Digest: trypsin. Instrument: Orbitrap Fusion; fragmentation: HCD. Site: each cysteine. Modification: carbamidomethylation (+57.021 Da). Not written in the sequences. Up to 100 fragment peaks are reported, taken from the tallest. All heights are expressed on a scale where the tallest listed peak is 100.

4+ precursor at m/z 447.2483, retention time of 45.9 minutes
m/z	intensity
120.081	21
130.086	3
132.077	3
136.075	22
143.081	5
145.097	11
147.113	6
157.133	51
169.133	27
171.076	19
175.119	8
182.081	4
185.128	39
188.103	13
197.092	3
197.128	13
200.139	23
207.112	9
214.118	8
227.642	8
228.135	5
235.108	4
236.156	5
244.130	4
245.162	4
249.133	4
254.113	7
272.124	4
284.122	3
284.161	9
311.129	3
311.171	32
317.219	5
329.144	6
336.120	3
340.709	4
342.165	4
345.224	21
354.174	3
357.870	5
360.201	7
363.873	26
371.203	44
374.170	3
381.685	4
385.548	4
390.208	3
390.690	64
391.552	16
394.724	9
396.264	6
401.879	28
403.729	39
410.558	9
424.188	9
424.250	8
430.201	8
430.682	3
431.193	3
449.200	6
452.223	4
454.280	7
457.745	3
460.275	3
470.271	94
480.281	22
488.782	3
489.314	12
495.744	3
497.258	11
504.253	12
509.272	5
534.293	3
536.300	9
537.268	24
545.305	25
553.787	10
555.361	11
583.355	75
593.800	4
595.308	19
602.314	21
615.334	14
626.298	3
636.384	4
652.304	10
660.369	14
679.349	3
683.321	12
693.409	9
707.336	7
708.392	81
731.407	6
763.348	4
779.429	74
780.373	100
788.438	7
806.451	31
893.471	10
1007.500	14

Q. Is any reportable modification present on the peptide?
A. No, there is none to report.

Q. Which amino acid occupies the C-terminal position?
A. Residue: arginine (R).

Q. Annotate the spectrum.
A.
175.12 y1 +R
360.20 y3 +GQ
497.26 y4 +H
249.13 y4^2
626.30 y5 +E
683.32 y6 +G
342.17 y6^2
780.37 y7 +P
390.69 y7^2
1007.50 y9 +NL
504.25 y9^2
553.79 y10^2 +V
602.31 y11^2 +P
401.88 y11^3
708.39 y13^2 +VL
371.20 b3 +RVD
470.27 b4 +V
583.36 b5 +L
340.71 b6^2 +P
763.35 y7-NH3
381.69 y7-H2O^2
495.74 y9-NH3^2
593.80 y11-NH3^2
120.08 b2-NH3^2
354.17 b3-NH3
555.36 a5
169.13 internal PV-CO
197.13 internal PV
200.14 internal NL-CO
214.12 internal VN
228.14 internal NL
284.12 internal PGE
311.17 internal PVN

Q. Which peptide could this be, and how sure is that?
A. {"RVDVLPVNLPGEHGQR": 0.99}